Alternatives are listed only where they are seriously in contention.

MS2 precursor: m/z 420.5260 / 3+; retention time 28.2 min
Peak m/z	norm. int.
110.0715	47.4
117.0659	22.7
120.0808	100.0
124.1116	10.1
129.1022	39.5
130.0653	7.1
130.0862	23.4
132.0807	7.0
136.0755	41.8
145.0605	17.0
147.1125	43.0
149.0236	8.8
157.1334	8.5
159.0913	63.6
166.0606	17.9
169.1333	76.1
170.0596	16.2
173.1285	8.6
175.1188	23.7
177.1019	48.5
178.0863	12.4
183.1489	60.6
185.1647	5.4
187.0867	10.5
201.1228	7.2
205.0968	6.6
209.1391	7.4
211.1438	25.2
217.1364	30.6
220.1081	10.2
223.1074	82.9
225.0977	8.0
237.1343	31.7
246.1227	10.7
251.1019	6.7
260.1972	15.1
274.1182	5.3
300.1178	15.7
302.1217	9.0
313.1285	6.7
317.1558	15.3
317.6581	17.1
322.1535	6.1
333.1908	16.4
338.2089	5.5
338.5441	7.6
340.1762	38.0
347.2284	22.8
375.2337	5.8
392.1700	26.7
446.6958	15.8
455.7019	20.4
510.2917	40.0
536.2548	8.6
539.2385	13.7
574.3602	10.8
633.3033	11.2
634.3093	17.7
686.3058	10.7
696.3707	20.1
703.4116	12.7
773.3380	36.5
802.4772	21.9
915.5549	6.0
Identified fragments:
175.1188: y1
392.1700: y3
539.2385: y4
686.3058: y5
773.3380: y6
455.7019: y7 2+
251.1019: b2
446.6958: y7-H2O 2+
223.1074: a2
110.0715: H immonium
120.0808: F immonium
136.0755: Y immonium
Potential peptides:
* SYVHSFFGC[Carbamidomethyl]R | very high, 98%
Calculated mass: 1258.5553 Da; Precursor error: +0.7 ppm; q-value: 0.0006; Source protein: Sulfhydryl oxidase (LOC106584316, A0A1S3PBL0); Protein positions: 447-456; Species: Salmo salar; Measured neutral mass: 1258.556 Da

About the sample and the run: organism=Salmo salar. The sample: material: blood serum. Cleavage enzyme: trypsin. Instrument = Q Exactive; fragmentation = HCD.